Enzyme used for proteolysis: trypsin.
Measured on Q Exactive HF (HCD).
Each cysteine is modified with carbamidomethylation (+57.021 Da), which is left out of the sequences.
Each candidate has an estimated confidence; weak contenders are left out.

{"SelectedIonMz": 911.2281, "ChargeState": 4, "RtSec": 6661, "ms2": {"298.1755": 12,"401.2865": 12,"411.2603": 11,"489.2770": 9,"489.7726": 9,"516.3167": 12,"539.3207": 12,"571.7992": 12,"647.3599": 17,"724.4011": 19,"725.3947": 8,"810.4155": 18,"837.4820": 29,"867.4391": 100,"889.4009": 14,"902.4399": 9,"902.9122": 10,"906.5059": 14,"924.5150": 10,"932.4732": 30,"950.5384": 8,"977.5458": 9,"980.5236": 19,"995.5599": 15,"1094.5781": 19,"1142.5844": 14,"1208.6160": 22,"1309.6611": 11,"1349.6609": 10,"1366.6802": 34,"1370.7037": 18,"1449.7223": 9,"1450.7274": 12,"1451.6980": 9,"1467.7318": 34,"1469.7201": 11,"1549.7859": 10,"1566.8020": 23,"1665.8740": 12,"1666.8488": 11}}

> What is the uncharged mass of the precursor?
3640.883 Da, where the mass equals 4 times (m/z − 1.00728).

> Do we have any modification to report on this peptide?
Yes, this peptide carries oxidation on M12.

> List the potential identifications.
  SPLLQGGALSAM(+15.99)LDFFQALVVTGTNNLGYMDLLR (firm)

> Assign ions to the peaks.
b3	298.1755
y3	401.2865
b4	411.2603
y4	516.3167
b5	539.3207
y5	647.3599
b8	724.4011
y6	810.4155
b9	837.4820
y7	867.4391
b10-H2O	906.5059
b10	924.5150
b11-H2O	977.5458
y8	980.5236
b11	995.5599
y9	1094.5781
b12	1142.5844
y10	1208.6160
y11	1309.6611
y12-NH3	1349.6609
y12	1366.6802
b14	1370.7037
y13-H2O	1449.7223
y13-NH3	1450.7274
y13	1467.7318
y14-NH3	1549.7859
y14	1566.8020
y15	1665.8740

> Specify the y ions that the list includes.
y3, y4, y5, y6, y7, y8, y9, y10, y11, y12, y13, y14 and y15.

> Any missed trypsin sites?
No, none.

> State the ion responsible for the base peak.
m/z: 867.4391 | Ion: y7 | Description: the last 7 residues (GYMDLLR), charge 1+